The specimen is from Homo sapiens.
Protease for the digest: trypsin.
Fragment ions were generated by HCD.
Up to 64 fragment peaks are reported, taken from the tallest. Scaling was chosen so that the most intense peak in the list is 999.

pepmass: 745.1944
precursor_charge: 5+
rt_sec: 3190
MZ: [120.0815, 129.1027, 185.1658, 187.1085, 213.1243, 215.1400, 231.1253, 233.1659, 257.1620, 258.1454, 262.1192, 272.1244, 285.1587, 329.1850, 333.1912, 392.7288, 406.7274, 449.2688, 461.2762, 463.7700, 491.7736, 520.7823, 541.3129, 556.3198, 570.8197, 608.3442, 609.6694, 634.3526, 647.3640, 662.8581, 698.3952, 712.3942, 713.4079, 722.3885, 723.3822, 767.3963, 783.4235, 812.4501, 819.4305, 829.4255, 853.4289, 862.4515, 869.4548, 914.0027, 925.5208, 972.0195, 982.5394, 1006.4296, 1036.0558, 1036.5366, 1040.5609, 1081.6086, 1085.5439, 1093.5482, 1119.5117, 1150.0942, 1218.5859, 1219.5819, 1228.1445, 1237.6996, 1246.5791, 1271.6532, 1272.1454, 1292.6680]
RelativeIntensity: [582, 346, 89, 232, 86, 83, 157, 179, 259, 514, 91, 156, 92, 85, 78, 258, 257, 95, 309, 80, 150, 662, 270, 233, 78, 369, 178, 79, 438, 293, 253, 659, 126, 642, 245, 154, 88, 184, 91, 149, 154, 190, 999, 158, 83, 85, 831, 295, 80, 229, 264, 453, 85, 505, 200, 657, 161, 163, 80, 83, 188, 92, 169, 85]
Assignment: SGLAAKHFIDVGAGVIDEDYRGNVGVVLFNFGKEK (99%)
PTMs: none | Precursor mass error: +2.5 ppm | Intensity explained: 70% | Protein: Deoxyuridine 5'-triphosphate nucleotidohydrolase, mitochondrial (DUT, P33316) | Position in protein: 174-208 | Measured neutral mass: 3720.936 Da
Fragment ions:
869.4548 → y7
982.5394 → y8
520.7823 → b10^2
712.3942 → b15^2
1150.0942 → y20^2
722.3885 → y6
120.0815 → F immonium
258.1454 → b3
1093.5482 → y19^2
1081.6086 → y9
647.3640 → b7-H2O
608.3442 → y5
129.1027 → y1-H2O
461.2762 → y4
662.8581 → b14^2
541.3129 → y9^2
1040.5609 → b10
406.7274 → b8^2
812.4501 → b8
609.6694 → y16^3
1272.1454 → b25^2 iso1
914.0027 → y16^2
272.1244 → int. DVG
491.7736 → y8^2
285.1587 → int. VGAG
1271.6532 → b25^2
262.1192 → int. FN
329.1850 → b4
1237.6996 → y11
925.5208 → b9
1036.0558 → y18^2
1228.1445 → y22^2
634.3526 → b13^2
333.1912 → b7^2